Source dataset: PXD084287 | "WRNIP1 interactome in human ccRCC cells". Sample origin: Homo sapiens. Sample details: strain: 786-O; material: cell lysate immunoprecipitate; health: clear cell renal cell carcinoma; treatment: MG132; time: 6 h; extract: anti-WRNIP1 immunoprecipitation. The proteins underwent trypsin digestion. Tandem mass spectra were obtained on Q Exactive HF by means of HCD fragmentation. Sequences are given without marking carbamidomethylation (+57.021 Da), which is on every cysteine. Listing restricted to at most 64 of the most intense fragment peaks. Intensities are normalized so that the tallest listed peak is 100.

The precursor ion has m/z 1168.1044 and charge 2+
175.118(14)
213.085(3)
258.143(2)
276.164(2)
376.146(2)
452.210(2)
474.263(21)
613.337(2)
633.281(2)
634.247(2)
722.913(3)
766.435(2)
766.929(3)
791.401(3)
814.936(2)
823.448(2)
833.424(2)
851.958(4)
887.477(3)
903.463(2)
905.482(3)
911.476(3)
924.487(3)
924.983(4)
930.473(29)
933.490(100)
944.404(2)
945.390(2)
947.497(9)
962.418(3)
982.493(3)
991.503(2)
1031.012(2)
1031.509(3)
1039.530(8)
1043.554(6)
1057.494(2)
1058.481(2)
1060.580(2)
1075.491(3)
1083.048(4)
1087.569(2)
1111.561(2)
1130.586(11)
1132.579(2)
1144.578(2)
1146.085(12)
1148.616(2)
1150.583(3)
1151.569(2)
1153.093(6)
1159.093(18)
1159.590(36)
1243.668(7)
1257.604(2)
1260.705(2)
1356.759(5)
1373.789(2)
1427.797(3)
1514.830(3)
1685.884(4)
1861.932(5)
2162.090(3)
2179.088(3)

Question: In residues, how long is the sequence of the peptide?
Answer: Residues: 22.

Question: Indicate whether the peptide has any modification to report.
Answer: No, none.

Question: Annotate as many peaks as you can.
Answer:
y1+: 175.118
int PD: 213.085
b3+: 258.143
y2+: 276.164
int PDY: 376.146
b5-H2O+: 452.210
y4+: 474.263
y5-NH3+: 613.337
b6+: 633.281
y13++: 722.913
y14++: 766.435
y15-NH3++: 814.936
y15++: 823.448
y7-NH3+: 833.424
y16++: 851.958
y17-H2O++: 924.487
y17-NH3++: 924.983
y8-NH3+: 930.473
y17++: 933.490
b10-H2O+: 944.404
b10-NH3+: 945.390
y8+: 947.497
b10+: 962.418
y18-NH3++: 982.493
y19-NH3++: 1031.012
y19-NH3++ 13C: 1031.509
y19++: 1039.530
y9-NH3+: 1043.554
b11-H2O+: 1057.494
b11-NH3+: 1058.481
y9+: 1060.580
b11+: 1075.491
y20++: 1083.048
y21++: 1111.561
y10-NH3+: 1130.586
precursor-H2O++: 1159.093
precursor-NH3++: 1159.590
y11-NH3+: 1243.668
b13-H2O+: 1257.604
y11+: 1260.705
y12-NH3+: 1356.759
y12+: 1373.789
y13-NH3+: 1427.797
y14-NH3+: 1514.830
y16-NH3+: 1685.884
b18+: 1861.932

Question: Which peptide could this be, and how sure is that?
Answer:
- LGSPDYGNSALLSLPGYRPTTR 0.99